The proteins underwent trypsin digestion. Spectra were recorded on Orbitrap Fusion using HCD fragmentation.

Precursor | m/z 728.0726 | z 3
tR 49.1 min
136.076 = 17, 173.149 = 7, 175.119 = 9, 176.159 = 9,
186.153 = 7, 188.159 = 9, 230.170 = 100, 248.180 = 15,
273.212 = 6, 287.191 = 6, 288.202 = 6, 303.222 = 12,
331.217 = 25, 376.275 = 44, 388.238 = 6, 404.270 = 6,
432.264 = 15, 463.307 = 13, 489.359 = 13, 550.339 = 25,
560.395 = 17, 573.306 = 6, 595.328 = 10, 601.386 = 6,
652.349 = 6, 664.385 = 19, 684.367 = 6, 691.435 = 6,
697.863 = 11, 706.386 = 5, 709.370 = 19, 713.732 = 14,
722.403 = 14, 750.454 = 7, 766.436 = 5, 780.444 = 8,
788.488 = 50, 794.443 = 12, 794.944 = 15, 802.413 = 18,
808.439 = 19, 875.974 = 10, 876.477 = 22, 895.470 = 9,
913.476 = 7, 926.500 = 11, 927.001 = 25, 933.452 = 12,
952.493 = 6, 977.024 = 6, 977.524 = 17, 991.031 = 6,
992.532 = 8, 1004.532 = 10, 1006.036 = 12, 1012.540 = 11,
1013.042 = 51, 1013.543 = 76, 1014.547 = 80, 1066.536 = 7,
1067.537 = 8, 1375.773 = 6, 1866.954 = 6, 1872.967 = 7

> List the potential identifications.
(+229.16)-TTYGGVSGNATRPMALK(+229.16) (high)

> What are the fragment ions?
376.275 y1+ +K(+229.16) | 489.359 y2+ +L | 560.395 y3+ +A | 691.435 y4+ +M | 788.488 y5+ +P | 794.443 y14++ | 875.974 y15++ +Y | 926.500 y16++ +T | 331.217 b1+ +(+229.16)-T | 432.264 b2+ +T | 595.328 b3+ +Y | 652.349 b4+ +G | 709.370 b5+ +G | 808.439 b6+ +V | 895.470 b7+ +S | 952.493 b8+ +G | 1066.536 b9+ +N | 697.863 b12++ +ATR | 303.222 a1+ | 404.270 a2+ | 780.444 a6+ | 722.403 prec-NH3+++ | 136.076 immonium Y | 230.170 intact tag | 794.944 y14++ 13C | 1067.537 b9+ 13C